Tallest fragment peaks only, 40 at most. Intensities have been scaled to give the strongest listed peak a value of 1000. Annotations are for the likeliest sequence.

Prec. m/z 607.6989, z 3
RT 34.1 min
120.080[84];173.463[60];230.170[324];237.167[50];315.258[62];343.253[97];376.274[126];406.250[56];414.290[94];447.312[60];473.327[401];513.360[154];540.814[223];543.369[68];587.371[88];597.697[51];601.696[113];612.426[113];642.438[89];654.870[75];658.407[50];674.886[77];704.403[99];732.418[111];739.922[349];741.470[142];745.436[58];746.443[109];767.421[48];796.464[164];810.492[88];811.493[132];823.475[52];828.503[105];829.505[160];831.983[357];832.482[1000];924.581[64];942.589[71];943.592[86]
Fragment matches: no ion series assigned
Shortlist: unassigned
Neutral mass: 1820.075 Da

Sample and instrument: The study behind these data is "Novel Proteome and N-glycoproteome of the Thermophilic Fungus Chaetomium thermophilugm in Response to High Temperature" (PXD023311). Organism(s): Thermochaetoides thermophila. Experimental condition: strain: CGMCC 3.17990; material: mycelium; medium: CCM medium; time: 3 days growth; temperature: 30, 50 and 55 °C mixed in one TMT set; fraction: 10. The peptides come from proteins digested with trypsin. Fragment spectra were generated by HCD and measured on Q Exactive Plus.